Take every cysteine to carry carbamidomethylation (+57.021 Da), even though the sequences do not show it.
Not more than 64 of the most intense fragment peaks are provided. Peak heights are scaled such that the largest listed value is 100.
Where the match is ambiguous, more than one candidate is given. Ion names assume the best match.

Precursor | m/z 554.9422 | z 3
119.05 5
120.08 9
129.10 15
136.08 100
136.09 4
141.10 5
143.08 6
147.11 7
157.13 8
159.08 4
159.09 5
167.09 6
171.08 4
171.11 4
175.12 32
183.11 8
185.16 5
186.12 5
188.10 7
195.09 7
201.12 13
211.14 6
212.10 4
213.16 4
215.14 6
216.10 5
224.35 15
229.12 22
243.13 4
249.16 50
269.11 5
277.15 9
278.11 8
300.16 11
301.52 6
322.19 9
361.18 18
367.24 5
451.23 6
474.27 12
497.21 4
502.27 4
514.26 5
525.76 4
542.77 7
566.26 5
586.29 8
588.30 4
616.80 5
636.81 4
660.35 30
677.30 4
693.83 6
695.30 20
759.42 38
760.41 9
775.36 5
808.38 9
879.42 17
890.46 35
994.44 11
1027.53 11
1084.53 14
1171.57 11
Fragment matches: y1 +R (175.12), y3 +GE (361.18), y4 +I (474.27), y5 +W (660.35), y6 +V (759.42), y7 +M (890.46), y8 +H (1027.53), y8++ (514.26), y9 +G (1084.53), y9++ (542.77), y10 +S (1171.57), y10++ (586.29), y11++ +T (636.81), y12++ +N (693.83), y13++ +Y (775.36), b2 +LY (277.15), a2 (249.16), internal-GH-CO (167.09), internal-IG (171.11), internal-NT-CO (188.10), internal-GH (195.09), internal-NT (216.10), internal-HM (269.11), internal-YN (278.11), internal-IGE (300.16), Imm-Y (136.08), Imm-W (159.09)
Putative IDs:
#1 LYNTSGHMVWIGER [0.99]
Theoretical neutral mass: 1661.7984 Da | Precursor error: +3.8 ppm | Bonds covered: 12 of 13 | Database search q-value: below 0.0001 | Protein: Phospho-2-dehydro-3-deoxyheptonate aldolase (OGH68_09270, A0ABY6I3V9) | Residues: 258-271 | Organism: Streptomyces peucetius | Neutral mass: 1661.805 Da | Residues whose order the peaks leave open: G12-E13

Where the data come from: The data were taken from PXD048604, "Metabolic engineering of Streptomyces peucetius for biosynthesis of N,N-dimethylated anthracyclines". organism=Streptomyces peucetius subsp. caesius. Cleaved with trypsin. The peptide ions were fragmented by HCD; the mass spectrometer was Q Exactive HF.